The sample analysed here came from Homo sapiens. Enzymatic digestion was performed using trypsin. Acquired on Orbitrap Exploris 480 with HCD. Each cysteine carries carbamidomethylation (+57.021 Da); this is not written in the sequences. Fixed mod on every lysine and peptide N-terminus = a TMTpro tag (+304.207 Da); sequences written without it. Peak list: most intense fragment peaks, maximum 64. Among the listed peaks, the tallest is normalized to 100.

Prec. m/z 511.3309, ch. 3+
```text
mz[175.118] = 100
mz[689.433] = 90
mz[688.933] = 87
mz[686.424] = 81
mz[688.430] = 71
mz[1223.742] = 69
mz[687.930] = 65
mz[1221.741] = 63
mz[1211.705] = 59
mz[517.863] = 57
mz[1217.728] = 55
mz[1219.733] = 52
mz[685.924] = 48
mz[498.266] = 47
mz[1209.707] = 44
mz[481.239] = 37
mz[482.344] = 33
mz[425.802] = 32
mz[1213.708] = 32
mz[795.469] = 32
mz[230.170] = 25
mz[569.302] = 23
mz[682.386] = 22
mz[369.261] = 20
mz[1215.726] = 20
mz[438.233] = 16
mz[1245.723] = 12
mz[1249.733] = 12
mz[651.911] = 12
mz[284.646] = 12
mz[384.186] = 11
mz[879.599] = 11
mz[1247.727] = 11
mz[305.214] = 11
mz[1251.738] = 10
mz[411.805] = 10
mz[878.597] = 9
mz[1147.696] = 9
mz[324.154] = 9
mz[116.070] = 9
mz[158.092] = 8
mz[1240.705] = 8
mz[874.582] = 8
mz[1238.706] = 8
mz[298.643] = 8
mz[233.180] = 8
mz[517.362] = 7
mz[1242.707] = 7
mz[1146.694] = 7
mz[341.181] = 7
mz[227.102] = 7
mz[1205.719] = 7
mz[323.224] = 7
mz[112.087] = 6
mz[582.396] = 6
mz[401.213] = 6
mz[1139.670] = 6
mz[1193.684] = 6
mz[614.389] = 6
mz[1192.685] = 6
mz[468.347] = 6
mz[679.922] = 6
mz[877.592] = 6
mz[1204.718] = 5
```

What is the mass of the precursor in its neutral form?
With 1.00728 as the proton mass, (m/z − 1.00728) × 3 = 1530.971 Da.

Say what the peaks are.
175.118 [y1+]; 517.863 [b4++]; 498.266 [y4+]; 481.239 [y4-NH3+]; 482.344 [b3++]; 425.802 [b2++]; 795.469 [y7+]; 569.302 [y5+]; 682.386 [y6+]; 369.261 [b1++]; 384.186 [y3-NH3+]; 305.214 [whole tag]; 324.154 [int(PPE)]; 158.092 [y1-NH3+]; 112.087 [imm(R-NH3)]; 401.213 [y3+]

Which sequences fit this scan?
KIIAPPER (prob. 99%)

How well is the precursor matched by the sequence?
The error is -2.2 ppm, given a calculated m/z of 511.3320.